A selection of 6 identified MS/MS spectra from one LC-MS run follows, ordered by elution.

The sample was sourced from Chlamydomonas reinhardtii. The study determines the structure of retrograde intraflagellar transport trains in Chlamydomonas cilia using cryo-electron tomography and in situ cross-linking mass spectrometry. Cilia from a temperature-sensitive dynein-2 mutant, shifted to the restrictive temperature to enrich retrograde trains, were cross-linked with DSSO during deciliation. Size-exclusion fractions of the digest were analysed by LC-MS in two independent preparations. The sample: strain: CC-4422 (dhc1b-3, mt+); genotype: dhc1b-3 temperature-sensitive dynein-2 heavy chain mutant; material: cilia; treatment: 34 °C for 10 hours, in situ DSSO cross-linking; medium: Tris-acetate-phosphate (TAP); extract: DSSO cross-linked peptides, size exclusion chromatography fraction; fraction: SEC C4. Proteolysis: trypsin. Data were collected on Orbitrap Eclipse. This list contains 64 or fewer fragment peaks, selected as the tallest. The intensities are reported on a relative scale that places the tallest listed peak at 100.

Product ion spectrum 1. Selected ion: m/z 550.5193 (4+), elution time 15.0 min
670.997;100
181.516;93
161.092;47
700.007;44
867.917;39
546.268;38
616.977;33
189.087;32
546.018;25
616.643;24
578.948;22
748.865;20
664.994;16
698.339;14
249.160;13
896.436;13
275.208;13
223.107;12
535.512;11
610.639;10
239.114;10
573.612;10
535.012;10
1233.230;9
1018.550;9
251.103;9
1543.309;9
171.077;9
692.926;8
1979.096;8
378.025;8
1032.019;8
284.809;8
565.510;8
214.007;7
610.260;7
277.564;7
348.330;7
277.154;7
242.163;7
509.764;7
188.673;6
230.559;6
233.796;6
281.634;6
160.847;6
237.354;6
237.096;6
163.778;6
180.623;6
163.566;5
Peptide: TSYITHTGQEGKAEEYEKK
Assignment confidence: 90%
Calculated mass: 2198.0491 Da
Explained intensity: 62%
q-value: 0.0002
Species: Chlamydomonas reinhardtii
Peak labels:
275.21,y2
896.44,y7
698.34,y12++
748.87,y13++
867.92,y15++
578.95,y15+++
616.64,y16+++
671.00,y17+++
700.01,y18+++
189.09,b2
171.08,b2-H2O
161.09,a2
546.02,precursor-H2O++++
546.27,precursor-NH3++++
223.11,int. SY-CO
239.11,int. TH
249.16,int. YI-CO
251.10,int. SY
277.15,int. YI
616.98,y16+++ M+1

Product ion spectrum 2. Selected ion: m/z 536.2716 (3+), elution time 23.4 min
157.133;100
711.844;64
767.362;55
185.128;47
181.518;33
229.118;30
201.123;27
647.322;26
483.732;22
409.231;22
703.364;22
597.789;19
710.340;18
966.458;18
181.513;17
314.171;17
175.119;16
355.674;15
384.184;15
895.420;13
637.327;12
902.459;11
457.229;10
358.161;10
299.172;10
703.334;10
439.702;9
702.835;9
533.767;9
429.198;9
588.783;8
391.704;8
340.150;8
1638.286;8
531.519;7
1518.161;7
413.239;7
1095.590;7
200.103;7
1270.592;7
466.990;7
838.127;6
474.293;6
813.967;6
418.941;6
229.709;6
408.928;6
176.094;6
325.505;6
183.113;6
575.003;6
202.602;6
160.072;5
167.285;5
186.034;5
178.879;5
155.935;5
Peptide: AIEVEVAQGPGM(+15.99)PHR
Assignment confidence: 99%
Calculated mass: 1605.7933 Da
Explained intensity: 74%
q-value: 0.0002
Species: Chlamydomonas reinhardtii
Peak labels:
175.12,y1
409.23,y3
710.34,y6
355.67,y6++
767.36,y7
384.18,y7++
895.42,y8
966.46,y9
483.73,y9++
597.79,y11++
647.32,y12++
711.84,y13++
185.13,b2
314.17,b3
413.24,b4
703.36,y7-CH4SO
439.70,y8-NH3++
902.46,y9-CH4SO
588.78,y11-H2O++
702.84,y13-H2O++
703.33,y13-NH3++
157.13,a2
200.10,int. AQ
201.12,int. EV-CO
229.12,int. EV
299.17,int. VAQ
340.15,int. EVE-H2O
358.16,int. EVE
457.23,int. EVEV

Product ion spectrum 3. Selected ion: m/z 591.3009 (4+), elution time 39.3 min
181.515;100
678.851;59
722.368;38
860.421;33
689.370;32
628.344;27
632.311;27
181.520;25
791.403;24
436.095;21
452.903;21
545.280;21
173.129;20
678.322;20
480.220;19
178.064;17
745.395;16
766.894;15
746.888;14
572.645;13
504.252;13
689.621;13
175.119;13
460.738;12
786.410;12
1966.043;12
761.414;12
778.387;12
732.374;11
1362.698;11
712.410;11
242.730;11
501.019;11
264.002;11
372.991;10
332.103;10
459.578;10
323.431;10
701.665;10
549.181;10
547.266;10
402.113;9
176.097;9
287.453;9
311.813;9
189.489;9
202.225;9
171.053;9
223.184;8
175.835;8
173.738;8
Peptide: NEHVPTLQSPTLM(+15.99)HSLGTLDR
Assignment confidence: 90%
Calculated mass: 2361.1747 Da
Explained intensity: 23%
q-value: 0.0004
Peak labels:
175.12,y1
761.41,y7
678.85,y12++
452.90,y12+++
722.37,y13++
480.22,b4
678.32,b6
791.40,b7

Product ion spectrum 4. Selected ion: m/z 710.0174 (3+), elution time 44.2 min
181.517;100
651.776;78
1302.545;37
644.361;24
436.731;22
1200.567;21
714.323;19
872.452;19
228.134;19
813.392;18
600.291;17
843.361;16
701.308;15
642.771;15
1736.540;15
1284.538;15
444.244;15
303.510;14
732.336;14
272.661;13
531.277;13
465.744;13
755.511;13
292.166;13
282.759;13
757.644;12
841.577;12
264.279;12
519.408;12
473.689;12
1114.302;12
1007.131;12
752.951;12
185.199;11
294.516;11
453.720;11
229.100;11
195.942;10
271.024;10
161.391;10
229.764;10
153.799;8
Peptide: LNAGWEKDADVGPMISPEAK
Assignment confidence: 90%
Calculated mass: 2127.0307 Da
Explained intensity: 17%
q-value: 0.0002
Species: Chlamydomonas reinhardtii
Peak labels:
444.24,y4
531.28,y5
644.36,y6
872.45,y8
436.73,y8++
228.13,b2
600.29,b11++

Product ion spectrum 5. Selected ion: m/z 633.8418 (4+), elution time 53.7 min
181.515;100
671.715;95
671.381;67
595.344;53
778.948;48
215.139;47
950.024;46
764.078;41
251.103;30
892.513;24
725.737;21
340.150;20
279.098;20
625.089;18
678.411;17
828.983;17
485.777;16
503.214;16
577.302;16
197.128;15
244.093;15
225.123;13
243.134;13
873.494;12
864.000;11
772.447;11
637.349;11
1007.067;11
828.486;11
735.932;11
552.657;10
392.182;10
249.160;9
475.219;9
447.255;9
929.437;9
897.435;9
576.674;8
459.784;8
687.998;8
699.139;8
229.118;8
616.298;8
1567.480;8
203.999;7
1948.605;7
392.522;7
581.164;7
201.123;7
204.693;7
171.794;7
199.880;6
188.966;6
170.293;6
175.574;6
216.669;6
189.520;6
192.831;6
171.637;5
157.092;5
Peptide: ELDYLDGAVSNPKRPFVAIVGGSK
Assignment confidence: 90%
Calculated mass: 2531.3384 Da
Explained intensity: 63%
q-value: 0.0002
Peak labels:
447.26,y5
678.41,y13++
778.95,y15++
828.49,y16++
552.66,y16+++
864.00,y17++
892.51,y18++
595.34,y18+++
950.02,y19++
671.38,y20+++
725.74,y21+++
764.08,y22+++
243.13,b2
225.12,b2-H2O
340.15,b3-H2O
503.21,b4-H2O
616.30,b5-H2O
215.14,a2
201.12,int. LD-CO
229.12,int. LD
244.09,int. DGA
251.10,int. DY-CO
279.10,int. DY
392.18,int. LDY
671.72,y20+++ M+1
828.98,y16++ M+1

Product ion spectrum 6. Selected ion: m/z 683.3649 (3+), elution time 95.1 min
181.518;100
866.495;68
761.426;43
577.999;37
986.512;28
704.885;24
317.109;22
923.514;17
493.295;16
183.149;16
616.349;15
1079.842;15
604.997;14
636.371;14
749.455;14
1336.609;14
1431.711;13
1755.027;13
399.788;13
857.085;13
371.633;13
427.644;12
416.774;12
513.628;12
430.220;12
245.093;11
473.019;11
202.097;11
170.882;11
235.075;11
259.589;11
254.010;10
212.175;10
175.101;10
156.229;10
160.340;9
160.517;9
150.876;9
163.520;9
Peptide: SDNPIIFFEHVLLYNVK
Assignment confidence: 90%
Calculated mass: 2047.0779 Da
Explained intensity: 36%
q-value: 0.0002
Species: Chlamydomonas reinhardtii
Peak labels:
636.37,y5
749.46,y6
493.30,y8++
704.89,y11++
761.43,y12++
866.50,y14++
578.00,y14+++
923.51,y15++
317.11,b3